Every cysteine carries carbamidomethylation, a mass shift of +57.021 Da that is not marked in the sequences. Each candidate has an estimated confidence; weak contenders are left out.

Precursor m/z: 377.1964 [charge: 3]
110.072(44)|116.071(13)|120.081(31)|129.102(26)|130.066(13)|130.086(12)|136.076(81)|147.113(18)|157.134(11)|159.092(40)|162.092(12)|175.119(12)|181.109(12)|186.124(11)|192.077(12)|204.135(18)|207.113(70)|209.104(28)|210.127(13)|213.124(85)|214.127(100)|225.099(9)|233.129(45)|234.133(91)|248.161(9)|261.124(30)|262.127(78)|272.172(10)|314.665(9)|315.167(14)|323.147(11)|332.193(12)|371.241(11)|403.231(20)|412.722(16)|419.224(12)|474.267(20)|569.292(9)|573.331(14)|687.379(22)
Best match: SFAHNVAAQGK - very high
Modifications: none; Calculated mass: 1128.5676 Da; Precursor error: -0.2 ppm; Intensity explained: 33%; Protein's organism: Homo sapiens; Precursor neutral mass: 1128.567 Da; Order taken from the database: S1-A3
Assignments: imm H at 110.072, imm F at 120.081, y1-H2O at 129.102, y1-NH3 at 130.086, y1 at 147.113, y2-H2O at 186.124, y2 at 204.135, a2 at 207.113, y3-NH3 at 315.167, internal-AHN at 323.147, y3 at 332.193, y4 at 403.231, y8++ at 412.722, y5 at 474.267, y6 at 573.331, y7 at 687.379

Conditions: Taxonomy: Homo sapiens. Experimental condition: material: stimulated saliva; extract: LysC and trypsin digest; method: nano-LC C18 reversed phase, Q Exactive HF, top12 DDA HCD. Note that fragmentation was by HCD.